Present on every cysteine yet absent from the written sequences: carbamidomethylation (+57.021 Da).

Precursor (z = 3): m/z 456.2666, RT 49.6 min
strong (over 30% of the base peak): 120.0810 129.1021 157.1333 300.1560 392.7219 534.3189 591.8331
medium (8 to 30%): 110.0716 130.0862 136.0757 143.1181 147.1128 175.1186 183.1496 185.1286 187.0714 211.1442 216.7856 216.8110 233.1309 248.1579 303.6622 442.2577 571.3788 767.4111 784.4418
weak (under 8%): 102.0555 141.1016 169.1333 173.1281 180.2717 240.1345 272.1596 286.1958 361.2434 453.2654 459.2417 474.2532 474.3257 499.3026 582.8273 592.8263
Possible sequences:
- AIDALVPIGRGQ(+0.98)R - likely
Measured neutral mass: 1365.778 Da
What each peak is: 175.1186 is y1 | 784.4418 is y7 | 392.7219 is y7++ | 442.2577 is y8++ | 534.3189 is y10++ | 591.8331 is y11++ | 185.1286 is b2 | 300.1560 is b3 | 767.4111 is y7-NH3 | 582.8273 is y11-H2O++ | 157.1333 is a2 | 272.1596 is a3 | 183.1496 is internal-PI-CO | 187.0714 is internal-DA | 211.1442 is internal-PI

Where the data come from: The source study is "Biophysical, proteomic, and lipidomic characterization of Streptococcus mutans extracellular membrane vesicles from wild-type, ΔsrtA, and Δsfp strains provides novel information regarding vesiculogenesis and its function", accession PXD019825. The sample was sourced from Streptococcus mutans serotype C. Recorded for this sample: material: cytoplasmic membrane; medium: Terleckyj defined medium; genotype: wild type. Peptides were produced with trypsin as the protease. Mass spectrometer: Q Exactive HF.